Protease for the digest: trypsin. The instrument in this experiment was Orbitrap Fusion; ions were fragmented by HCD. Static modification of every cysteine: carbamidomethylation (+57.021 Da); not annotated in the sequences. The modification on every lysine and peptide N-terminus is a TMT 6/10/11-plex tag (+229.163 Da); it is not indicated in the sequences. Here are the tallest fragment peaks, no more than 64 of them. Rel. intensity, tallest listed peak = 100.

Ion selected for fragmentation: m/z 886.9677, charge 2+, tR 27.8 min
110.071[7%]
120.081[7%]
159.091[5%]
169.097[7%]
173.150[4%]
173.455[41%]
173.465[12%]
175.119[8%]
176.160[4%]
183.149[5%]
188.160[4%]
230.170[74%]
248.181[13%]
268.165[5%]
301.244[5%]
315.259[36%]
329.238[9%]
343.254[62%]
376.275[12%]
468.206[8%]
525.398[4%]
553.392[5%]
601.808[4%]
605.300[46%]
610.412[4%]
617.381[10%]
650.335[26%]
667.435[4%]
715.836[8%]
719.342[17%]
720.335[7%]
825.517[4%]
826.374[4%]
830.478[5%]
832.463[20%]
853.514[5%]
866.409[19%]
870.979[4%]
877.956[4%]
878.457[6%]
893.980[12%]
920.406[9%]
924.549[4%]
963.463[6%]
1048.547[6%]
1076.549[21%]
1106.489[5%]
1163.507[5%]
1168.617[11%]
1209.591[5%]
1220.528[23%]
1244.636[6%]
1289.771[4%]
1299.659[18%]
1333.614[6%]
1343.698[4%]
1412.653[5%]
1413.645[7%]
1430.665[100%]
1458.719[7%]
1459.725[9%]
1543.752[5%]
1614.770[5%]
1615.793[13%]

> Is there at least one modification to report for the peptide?
The answer is no.

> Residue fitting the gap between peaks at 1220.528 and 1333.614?
Difference 113.086, in line with leucine or isoleucine (L/I) (residue mass 113.084).

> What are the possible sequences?
  LPLGGWAEDGQSASR - 90%

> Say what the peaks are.
- y14, 1430.665
- intact tag, 230.170
- b1, 343.254
- y6, 605.300
- a1, 315.259
- y12, 1220.528
- b9, 1168.617
- y9, 920.406
- y1, 175.119
- y14 2+, 715.836
- y14-NH3, 1413.645
- precursor-H2O 2+ M+1, 878.457
- y13, 1333.614
- internal PLG, 268.165
- y11, 1163.507
- b6, 853.514
- y14-H2O, 1412.653
- b3, 553.392
- y10, 1106.489
- imm W, 159.091
- a6, 825.517
- b4, 610.412
- b7, 924.549
- b5, 667.435
- a3, 525.398
- precursor-H2O 2+, 877.956